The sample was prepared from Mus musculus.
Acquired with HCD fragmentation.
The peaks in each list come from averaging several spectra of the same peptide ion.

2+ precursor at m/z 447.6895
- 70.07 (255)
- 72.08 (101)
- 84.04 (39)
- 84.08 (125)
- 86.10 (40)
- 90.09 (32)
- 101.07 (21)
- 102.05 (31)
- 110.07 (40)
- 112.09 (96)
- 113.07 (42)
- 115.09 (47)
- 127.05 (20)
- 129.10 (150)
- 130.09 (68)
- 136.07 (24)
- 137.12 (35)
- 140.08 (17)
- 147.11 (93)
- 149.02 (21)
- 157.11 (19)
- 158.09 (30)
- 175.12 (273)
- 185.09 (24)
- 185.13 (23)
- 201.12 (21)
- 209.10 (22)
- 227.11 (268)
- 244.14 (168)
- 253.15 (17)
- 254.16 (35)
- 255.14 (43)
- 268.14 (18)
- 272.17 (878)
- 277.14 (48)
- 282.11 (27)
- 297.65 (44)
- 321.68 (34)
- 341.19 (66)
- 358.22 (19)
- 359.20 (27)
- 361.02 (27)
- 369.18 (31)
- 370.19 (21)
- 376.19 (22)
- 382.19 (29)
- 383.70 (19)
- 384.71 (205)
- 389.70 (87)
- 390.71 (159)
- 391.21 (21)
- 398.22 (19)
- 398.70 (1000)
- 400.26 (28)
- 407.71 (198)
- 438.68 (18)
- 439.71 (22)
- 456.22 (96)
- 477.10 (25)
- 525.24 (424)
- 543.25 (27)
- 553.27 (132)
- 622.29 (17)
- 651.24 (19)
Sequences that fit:
1) SS[+79.9663]PSPSPR	0.55
2) S[+79.9663]SPSPSPR	0.10
3) TAAPS[+79.9663]PDR	0.05
Peak annotations, assuming the first:
- 70.07 (255) imm P
- 72.08 (101) ?
- 84.04 (39) ?
- 84.08 (125) ?
- 86.10 (40) ?
- 90.09 (32) ?
- 101.07 (21) ?
- 102.05 (31) ?
- 110.07 (40) ?
- 112.09 (96) imm R-NH3
- 113.07 (42) ?
- 115.09 (47) ?
- 127.05 (20) ?
- 129.10 (150) ?
- 130.09 (68) ?
- 136.07 (24) ?
- 137.12 (35) ?
- 140.08 (17) ?
- 147.11 (93) ?
- 149.02 (21) ?
- 157.11 (19) y(1)-H2O
- 158.09 (30) y(1)-NH3
- 175.12 (273) y(1)
- 185.09 (24) PS internal
- 185.13 (23) ?
- 201.12 (21) ?
- 209.10 (22) ?
- 227.11 (268) ?
- 244.14 (168) ?
- 253.15 (17) ?
- 254.16 (35) y(2)-H2O
- 255.14 (43) y(2)-NH3
- 268.14 (18) ?
- 272.17 (878) y(2)
- 277.14 (48) ?
- 282.11 (27) ?
- 297.65 (44) ?
- 321.68 (34) ?
- 341.19 (66) y(3)-H2O
- 358.22 (19) ?
- 359.20 (27) y(3)
- 361.02 (27) ?
- 369.18 (31) PSPS internal
- 370.19 (21) ?
- 376.19 (22) ?
- 382.19 (29) ?
- 383.70 (19) ?
- 384.71 (205) ?
- 389.70 (87) ?
- 390.71 (159) ?
- 391.21 (21) ?
- 398.22 (19) ?
- 398.70 (1000) p-H3PO4++
- 400.26 (28) ?
- 407.71 (198) ?
- 438.68 (18) p-H2O++
- 439.71 (22) ?
- 456.22 (96) ?
- 477.10 (25) ?
- 525.24 (424) b(6)-H3PO4
- 543.25 (27) ?
- 553.27 (132) ?
- 622.29 (17) b(7)-H3PO4
- 651.24 (19) ?